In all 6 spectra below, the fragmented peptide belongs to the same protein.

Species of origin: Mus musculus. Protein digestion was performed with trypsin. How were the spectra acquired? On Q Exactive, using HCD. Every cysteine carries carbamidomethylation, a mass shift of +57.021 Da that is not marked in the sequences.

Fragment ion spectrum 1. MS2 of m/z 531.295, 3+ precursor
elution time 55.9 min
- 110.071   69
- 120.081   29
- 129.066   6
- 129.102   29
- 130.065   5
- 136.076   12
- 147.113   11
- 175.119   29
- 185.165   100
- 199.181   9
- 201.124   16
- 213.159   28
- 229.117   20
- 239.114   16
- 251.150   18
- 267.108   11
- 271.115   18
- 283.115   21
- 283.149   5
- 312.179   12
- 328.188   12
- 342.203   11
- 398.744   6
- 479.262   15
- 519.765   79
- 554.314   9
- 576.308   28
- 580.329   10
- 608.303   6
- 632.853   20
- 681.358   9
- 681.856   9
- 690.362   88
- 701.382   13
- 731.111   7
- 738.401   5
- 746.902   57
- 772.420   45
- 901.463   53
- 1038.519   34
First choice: VLDLLHEAFK[GG]HR, probability 99%
Peak assignments:
ion	m/z
imm(H)	110.071
imm(F)	120.081
y1	175.119
a2	185.165
int LD-CO	201.124
b2	213.159
int LD	229.117
int HE-CO	239.114
int LH	251.150
int HE	267.108
y2	312.179
b3	328.188
int LDL	342.203
int DLLH	479.262
y7^2+	519.765
y3	554.314
y8^2+	576.308
y9^2+	632.853
y10-H2O^2+	681.358
y10-NH3^2+	681.856
y10^2+	690.362
y4	701.382
y11^2+	746.902
y5	772.420
y6	901.463
y7	1038.519

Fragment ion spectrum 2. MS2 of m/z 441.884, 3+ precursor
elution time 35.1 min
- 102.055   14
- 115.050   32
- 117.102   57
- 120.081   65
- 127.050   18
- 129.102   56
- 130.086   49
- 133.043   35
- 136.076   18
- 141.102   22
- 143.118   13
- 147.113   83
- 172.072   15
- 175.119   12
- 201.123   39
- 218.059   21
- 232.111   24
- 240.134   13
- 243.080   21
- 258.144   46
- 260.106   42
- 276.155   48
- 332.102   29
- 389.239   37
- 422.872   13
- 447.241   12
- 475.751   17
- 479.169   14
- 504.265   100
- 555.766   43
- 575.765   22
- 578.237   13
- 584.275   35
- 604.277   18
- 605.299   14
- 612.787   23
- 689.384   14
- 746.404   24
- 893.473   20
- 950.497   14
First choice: VCGNFK[GG]DIEK, probability 99%
Peak assignments:
ion	m/z
imm(E)	102.055
imm(F)	120.081
y1-H2O	129.102
y1-NH3	130.086
imm(C(cam))	133.043
y1	147.113
int GN	172.072
int CG	218.059
a2	232.111
y2-H2O	258.144
b2	260.106
y2	276.155
int CGN	332.102
y3	389.239
y6^2+	447.241
int CGNF	479.169
y4	504.265
b5	578.237
y9-NH3^2+	604.277
y9^2+	612.787
y5	746.404
y6	893.473

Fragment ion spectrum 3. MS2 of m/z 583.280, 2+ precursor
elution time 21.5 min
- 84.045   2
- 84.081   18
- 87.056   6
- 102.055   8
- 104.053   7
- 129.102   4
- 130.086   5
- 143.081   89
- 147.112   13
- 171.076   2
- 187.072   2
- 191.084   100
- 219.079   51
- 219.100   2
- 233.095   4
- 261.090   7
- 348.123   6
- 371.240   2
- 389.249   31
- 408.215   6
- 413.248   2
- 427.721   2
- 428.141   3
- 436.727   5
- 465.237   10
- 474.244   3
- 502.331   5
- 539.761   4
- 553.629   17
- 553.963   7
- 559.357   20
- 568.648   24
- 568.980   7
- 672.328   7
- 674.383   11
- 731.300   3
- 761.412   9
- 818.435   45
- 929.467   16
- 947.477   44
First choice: SMEGSDGIK[GG]K, probability 99%
Peak assignments:
ion	m/z
imm(E-H2O)	84.045
imm(K-NH3)	84.081
imm(E)	102.055
imm(M)	104.053
y1-H2O	129.102
y1-NH3	130.086
y1	147.112
int EG	187.072
a2	191.084
b2	219.079
int ME-CO	233.095
int ME	261.090
b3	348.123
y2-H2O	371.240
y2	389.249
int GIK[GG]	413.248
y8-H2O^2+	465.237
y8^2+	474.244
y3	502.331
y9^2+	539.761
y4	559.357
y5	674.383
y6	761.412
y7	818.435
y8-H2O	929.467
y8	947.477

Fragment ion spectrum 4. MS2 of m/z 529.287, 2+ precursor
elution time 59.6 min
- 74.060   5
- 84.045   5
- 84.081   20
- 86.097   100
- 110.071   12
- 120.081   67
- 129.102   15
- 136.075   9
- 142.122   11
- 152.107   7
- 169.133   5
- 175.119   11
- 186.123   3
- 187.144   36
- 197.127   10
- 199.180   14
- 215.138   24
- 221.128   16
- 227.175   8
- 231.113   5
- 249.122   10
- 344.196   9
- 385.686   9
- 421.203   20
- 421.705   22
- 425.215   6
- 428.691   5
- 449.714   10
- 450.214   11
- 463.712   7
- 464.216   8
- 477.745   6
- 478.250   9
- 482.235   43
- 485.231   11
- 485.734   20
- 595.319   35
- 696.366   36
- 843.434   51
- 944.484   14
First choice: LTFTIGYSR, probability 99%
Peak assignments:
ion	m/z
imm(T)	74.060
imm(L/I)	86.097
imm(F)	120.081
imm(Y)	136.075
y1	175.119
a2	187.144
b2-H2O	197.127
b2	215.138
int TF-CO	221.128
int TF-H2O	231.113
int TF	249.122
b3-H2O	344.196
y3	425.215
y4	482.235
y5	595.319
y6	696.366
y7	843.434
y8	944.484

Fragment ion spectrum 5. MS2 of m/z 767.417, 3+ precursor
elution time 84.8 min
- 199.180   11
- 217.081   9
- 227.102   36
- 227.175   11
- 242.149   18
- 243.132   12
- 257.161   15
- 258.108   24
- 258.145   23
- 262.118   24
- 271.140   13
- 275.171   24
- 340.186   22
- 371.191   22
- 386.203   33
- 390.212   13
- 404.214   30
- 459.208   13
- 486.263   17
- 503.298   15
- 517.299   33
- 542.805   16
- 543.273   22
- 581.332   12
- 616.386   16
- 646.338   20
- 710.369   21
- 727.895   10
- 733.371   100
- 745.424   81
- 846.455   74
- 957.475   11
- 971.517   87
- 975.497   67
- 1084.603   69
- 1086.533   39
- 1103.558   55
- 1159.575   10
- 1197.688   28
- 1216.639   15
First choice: FK[GG]LLEPELLQEISEIEQK, probability 99%
Peak assignments:
ion	m/z
int LL-CO	199.180
int SE	217.081
int EP	227.102
int LL	227.175
int LQ	242.149
int LE	243.132
y2-H2O	257.161
int QE	258.108
y2-NH3	258.145
y2	275.171
int LEP	340.186
int LQE	371.191
y3-H2O	386.203
b2	390.212
y3	404.214
int EISE	459.208
b7^2+	486.263
b3	503.298
y4	517.299
b8^2+	542.805
y9-H2O^2+	543.273
int PELLQ	581.332
b4	616.386
y5	646.338
int PELLQE	710.369
b11^2+	727.895
y6	733.371
b5	745.424
y7	846.455
b7	971.517
y8	975.497
b8	1084.603
y9-NH3	1086.533
y9	1103.558
b9	1197.688
y10	1216.639

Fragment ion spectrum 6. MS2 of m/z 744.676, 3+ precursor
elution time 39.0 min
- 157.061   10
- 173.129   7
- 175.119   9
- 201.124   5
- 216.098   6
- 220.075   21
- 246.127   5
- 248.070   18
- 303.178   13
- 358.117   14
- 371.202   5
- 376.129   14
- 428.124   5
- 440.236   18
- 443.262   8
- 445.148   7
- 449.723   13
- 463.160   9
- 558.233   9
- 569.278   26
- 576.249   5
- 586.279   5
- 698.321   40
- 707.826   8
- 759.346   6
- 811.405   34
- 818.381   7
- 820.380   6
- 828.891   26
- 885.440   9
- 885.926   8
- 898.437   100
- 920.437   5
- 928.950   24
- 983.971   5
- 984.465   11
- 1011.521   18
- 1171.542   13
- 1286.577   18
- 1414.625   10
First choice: CSQSLK[GG]QDCISLEEHQR, probability 99%
Peak assignments:
ion	m/z
int SL-CO	173.129
y1	175.119
int SL	201.124
int SQ	216.098
a2	220.075
b2	248.070
y2	303.178
b3-H2O	358.117
int K[GG]Q	371.202
b3	376.129
y3	440.236
int SLK[GG]	443.262
b4-H2O	445.148
y7^2+	449.723
b4	463.160
b5-H2O	558.233
y4	569.278
b5	576.249
y9^2+	586.279
y5	698.321
y11^2+	707.826
b12-NH3^2+	759.346
y6	811.405
b6	818.381
y12-NH3^2+	820.380
y12^2+	828.891
y13^2+	885.440
y7	898.437
y14-NH3^2+	920.437
y14^2+	928.950
y15-H2O^2+	983.971
y15-NH3^2+	984.465
y8	1011.521
y9	1171.542
y10	1286.577
y11	1414.625

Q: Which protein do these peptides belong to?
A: E3 ubiquitin-protein ligase DTX3L (Dtx3l, Q3UIR3).

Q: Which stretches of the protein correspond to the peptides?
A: SMEGSDGIKK (177-186), VCGNFKDIEK (187-196), CSQSLKQDCISLEEHQR (306-322), FKLLEPELLQEISEIEQK (389-406), VLDLLHEAFKHR (681-692), LTFTIGYSR (693-701).

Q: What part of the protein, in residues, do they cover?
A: The peptides cover 76 of the 748 residues, i.e. 10%.